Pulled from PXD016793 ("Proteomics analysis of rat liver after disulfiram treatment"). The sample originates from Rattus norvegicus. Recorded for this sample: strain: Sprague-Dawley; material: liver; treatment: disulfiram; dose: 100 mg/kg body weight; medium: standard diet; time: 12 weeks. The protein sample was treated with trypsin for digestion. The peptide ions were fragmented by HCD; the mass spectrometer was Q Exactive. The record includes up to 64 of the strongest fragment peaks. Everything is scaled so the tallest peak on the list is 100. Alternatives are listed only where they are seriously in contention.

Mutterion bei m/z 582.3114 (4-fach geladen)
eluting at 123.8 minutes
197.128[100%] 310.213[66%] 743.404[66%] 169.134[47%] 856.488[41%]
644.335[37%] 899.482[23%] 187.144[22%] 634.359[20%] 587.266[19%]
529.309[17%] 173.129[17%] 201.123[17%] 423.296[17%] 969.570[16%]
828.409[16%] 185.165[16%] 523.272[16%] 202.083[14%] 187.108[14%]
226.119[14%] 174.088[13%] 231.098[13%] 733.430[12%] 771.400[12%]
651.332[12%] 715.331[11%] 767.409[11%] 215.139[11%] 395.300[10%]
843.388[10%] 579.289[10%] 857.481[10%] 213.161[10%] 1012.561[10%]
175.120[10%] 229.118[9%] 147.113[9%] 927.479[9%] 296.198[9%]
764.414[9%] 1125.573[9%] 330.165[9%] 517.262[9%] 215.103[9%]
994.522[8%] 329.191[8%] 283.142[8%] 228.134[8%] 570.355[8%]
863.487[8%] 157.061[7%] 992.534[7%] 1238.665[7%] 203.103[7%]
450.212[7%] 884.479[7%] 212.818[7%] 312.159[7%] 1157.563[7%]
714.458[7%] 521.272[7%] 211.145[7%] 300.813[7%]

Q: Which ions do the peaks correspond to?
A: 175.120 y1+ +R, 450.212 y3+ +QM(ox), 587.266 y4+ +H, 715.331 y5+ +Q, 828.409 y6+ +L, 927.479 y7+ +V, 1157.563 y9+ +TE, 579.289 y9++, 202.083 b2+ +NS, 771.400 b7+, 884.479 b8+ +L, 523.272 y4-CH4SO+, 651.332 y5-CH4SO+, 764.414 y6-CH4SO+, 863.487 y7-CH4SO+, 283.142 b3-H2O+, 994.522 b18-NH3++, 174.088 a2+, 743.404 a7+, 856.488 a8+

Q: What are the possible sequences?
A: NSVNKLDLATLTEVLQHQM(ox)R
Estimated probability: 0.99